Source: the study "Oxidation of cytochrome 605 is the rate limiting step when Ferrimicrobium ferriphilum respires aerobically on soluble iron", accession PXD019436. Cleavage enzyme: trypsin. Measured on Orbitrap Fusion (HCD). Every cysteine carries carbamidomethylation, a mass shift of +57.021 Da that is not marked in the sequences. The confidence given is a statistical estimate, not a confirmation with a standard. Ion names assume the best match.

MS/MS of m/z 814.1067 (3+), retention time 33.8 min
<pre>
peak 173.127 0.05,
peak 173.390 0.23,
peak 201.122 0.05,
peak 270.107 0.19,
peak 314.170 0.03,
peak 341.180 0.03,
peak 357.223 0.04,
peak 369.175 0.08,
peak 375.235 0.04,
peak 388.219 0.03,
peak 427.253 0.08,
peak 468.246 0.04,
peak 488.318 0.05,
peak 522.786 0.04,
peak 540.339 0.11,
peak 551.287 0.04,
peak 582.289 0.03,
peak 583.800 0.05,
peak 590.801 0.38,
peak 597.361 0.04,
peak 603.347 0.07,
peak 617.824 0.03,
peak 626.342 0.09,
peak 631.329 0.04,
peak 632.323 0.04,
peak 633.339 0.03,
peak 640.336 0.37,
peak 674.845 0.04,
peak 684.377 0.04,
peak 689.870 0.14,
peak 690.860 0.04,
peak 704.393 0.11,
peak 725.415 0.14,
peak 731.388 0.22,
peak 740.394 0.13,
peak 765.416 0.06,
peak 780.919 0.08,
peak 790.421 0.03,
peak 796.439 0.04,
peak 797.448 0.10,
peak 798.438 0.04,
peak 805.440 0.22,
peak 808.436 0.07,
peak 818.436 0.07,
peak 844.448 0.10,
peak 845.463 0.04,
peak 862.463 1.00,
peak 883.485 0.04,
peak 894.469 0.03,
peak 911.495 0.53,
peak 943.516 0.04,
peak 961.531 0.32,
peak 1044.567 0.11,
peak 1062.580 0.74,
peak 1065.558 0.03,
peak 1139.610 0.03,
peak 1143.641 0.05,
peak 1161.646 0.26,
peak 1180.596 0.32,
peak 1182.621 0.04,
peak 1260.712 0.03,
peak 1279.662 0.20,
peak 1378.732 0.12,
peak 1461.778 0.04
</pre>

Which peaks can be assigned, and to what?
173.127 = a2+, 201.122 = b2+, 270.107 = internal PGD, 314.170 = internal DVV, 357.223 = b3+, 369.175 = internal PGDV, 375.235 = y3+, 468.246 = internal PGDVV, 488.318 = y4+, 522.786 = y10-H2O++, 582.289 = b11-NH3++, 590.801 = b11++, 603.347 = y5+, 631.329 = b12-H2O++, 640.336 = b12++, 689.870 = b13++, 704.393 = y6+, 731.388 = b14-H2O++, 740.394 = b14++, 765.416 = y15++, 780.919 = b15-H2O++, 797.448 = b7+, 805.440 = y7+, 808.436 = precursor-NH3+++, 818.436 = b16++, 844.448 = y8-H2O+, 862.463 = y8+, 894.469 = b8-NH3+, 911.495 = b8+, 943.516 = y9-H2O+, 961.531 = y9+, 1044.567 = y10-H2O+, 1062.580 = y10+, 1143.641 = y11-H2O+, 1161.646 = y11+, 1180.596 = b11+, 1260.712 = y12+, 1279.662 = b12+, 1378.732 = b13+, 1461.778 = b14-H2O+

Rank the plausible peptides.
ISRPTELNPGDVVTVGTTDLTVR
ID confidence: high, 99%

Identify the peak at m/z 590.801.
mz=590.801; ion=b11++; description=the first 11 residues (ISRPTELNPGD), charge 2+

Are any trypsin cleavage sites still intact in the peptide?
Count: 0.

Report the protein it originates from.
Oxoglutarate dehydrogenase inhibitor (odhI, A0A0D8FTU9), residues 195 to 217.